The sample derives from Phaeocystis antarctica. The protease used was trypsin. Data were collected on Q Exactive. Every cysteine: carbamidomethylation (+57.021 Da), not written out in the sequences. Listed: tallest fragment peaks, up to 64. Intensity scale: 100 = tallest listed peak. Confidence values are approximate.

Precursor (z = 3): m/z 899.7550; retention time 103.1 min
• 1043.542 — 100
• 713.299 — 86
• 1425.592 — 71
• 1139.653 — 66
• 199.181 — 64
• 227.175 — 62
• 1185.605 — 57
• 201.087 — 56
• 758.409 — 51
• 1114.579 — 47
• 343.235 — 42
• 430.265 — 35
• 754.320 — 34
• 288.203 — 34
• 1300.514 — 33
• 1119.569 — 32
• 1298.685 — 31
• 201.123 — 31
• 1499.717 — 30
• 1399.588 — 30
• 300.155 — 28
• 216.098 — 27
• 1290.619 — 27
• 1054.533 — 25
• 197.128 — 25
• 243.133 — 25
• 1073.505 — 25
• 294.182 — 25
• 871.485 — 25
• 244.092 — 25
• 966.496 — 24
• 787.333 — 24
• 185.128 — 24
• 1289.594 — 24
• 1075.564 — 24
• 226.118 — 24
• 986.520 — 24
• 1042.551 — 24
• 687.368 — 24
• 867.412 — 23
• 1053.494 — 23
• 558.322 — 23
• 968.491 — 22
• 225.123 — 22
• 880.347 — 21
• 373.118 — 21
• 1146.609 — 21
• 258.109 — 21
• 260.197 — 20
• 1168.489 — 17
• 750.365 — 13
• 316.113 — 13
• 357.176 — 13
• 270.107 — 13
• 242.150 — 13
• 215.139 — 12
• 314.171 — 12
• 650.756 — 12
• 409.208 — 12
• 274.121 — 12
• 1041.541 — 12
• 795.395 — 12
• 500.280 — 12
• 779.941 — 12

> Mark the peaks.
201.09 (b2), 244.09 (int AGD), 300.16 (int DLA), 314.17 (int LAE), 316.11 (b3), 343.24 (y3), 357.18 (int QEV), 430.27 (y4), 558.32 (y5), 687.37 (y6), 758.41 (y7), 871.49 (y8), 880.35 (b7), 968.49 (y9-H2O), 986.52 (y9), 1043.54 (y10), 1114.58 (y11), 1185.61 (y12), 1298.69 (y13), 1300.51 (b10), 1399.59 (b11)

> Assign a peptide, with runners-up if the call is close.
AEDYSQWYQEVIAAGDLAEQSPVK
Estimated probability: 90%
Lower-ranked matches: none in contention

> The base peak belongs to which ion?
At m/z 1043.542 the ion is y10, which denotes the last 10 residues (GDLAEQSPVK), charge 1+.